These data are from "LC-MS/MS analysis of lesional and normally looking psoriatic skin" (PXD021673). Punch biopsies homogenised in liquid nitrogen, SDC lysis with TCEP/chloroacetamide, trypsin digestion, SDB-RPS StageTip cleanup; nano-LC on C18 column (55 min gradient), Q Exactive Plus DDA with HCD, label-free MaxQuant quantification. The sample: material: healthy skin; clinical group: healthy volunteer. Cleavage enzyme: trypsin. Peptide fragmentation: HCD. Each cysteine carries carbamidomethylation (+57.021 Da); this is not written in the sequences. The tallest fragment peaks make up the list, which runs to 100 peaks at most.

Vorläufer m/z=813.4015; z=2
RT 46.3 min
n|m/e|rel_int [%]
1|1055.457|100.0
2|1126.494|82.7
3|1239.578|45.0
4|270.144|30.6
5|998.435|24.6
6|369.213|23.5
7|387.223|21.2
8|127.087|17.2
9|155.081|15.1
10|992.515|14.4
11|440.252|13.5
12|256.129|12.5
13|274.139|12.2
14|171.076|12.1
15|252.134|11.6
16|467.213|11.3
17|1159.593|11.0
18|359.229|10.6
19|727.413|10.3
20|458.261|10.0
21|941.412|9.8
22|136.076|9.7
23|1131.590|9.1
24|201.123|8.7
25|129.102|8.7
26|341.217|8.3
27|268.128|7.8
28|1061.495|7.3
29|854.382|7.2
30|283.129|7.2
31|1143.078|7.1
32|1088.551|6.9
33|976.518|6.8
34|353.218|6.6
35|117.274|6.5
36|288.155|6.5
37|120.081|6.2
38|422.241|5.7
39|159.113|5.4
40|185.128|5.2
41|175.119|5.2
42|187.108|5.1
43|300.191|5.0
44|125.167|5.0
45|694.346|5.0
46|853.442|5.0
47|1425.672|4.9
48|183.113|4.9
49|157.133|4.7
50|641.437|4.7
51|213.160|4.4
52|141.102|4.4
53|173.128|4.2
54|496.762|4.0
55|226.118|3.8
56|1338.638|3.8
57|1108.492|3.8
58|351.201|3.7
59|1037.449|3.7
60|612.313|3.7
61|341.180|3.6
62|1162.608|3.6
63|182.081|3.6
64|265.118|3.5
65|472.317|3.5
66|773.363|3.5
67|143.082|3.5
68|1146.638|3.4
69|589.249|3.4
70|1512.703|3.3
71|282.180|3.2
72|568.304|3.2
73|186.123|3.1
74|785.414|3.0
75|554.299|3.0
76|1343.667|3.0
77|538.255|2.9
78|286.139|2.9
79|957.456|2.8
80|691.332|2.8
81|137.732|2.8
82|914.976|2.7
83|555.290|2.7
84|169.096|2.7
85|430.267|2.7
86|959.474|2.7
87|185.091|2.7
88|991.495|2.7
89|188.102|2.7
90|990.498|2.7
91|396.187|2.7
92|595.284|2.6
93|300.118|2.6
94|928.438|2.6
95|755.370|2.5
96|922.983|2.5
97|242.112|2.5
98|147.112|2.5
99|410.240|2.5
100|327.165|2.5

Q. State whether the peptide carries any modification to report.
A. No, nothing to report.

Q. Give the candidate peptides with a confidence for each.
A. ISSVLAGGSCRAPSTY, almost certain, 99%

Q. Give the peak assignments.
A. 1055.46 y10 | 1126.49 y11 | 1239.58 y12 | 270.14 b3-H2O | 998.44 y9 | 369.21 b4-H2O | 387.22 b4 | 256.13 int APS | 274.14 int SSV | 467.21 y4 | 1159.59 b12 | 359.23 a4 | 941.41 y8 | 136.08 imm Y | 1131.59 a12 | 201.12 b2 | 341.22 int VLAG | 268.13 int PST-H2O | 854.38 y7 | 283.13 y2 | 1088.55 b11 | 288.16 b3 | 159.11 int SV-CO | 185.13 int LA | 187.11 int SV | 300.19 int SVL | 694.35 y6 | 1425.67 y14 | 183.11 b2-H2O | 157.13 int LA-CO | 213.16 int VL | 141.10 int AP-CO | 173.13 a2 | 1338.64 y13 | 1108.49 y11-H2O | 1037.45 y10-H2O | 182.08 y1 | 265.12 y2-H2O | 1512.70 y15 | 282.18 int SVL-H2O | 1343.67 b14 | 538.26 y5 | 286.14 int PST | 169.10 int AP | 185.09 int PS